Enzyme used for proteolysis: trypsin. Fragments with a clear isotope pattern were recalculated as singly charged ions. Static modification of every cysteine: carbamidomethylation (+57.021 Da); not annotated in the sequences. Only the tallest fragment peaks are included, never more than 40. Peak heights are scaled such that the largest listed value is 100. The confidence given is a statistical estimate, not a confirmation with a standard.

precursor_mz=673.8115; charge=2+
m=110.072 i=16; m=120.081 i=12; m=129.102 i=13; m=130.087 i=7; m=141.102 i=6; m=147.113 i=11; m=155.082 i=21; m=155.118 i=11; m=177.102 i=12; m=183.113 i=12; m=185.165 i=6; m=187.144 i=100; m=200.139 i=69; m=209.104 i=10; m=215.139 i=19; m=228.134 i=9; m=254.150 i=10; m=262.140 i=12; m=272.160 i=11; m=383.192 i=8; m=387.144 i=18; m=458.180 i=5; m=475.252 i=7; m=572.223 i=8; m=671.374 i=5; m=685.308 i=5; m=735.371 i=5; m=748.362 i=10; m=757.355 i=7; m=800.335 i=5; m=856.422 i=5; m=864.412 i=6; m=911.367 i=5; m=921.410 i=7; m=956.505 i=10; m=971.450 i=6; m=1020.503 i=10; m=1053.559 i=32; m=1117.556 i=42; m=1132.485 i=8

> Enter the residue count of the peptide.
A total of 12 residues.

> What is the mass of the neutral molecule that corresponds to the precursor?
The neutral mass is 1345.608 Da, from (m/z − 1.00728) × 2.

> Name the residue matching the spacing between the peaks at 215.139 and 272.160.
Between the peaks lies a gap of 57.021, matching glycine (G), for which the residue mass is 57.021.

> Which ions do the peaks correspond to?
187.14 [a2], 215.14 [b2], 387.14 [y3], 110.07 [imm(H)], 120.08 [imm(F)], 272.16 [b3], 254.15 [b3-18], 1132.49 [y10], 572.22 [y5], 911.37 [y8-17], 458.18 [y4], 800.34 [y7], 685.31 [y6]

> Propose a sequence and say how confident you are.
TIGFQDINAHAC - almost certain

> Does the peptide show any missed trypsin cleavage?
None.

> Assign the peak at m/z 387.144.
m/z 387.144 represents y3, namely the last 3 residues (HAC), charge 1+.

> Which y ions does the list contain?
y3, y4, y5, y6, y7 and y10.

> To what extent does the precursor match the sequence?
The deviation from the calculated m/z of 673.8115 is 0.0 ppm.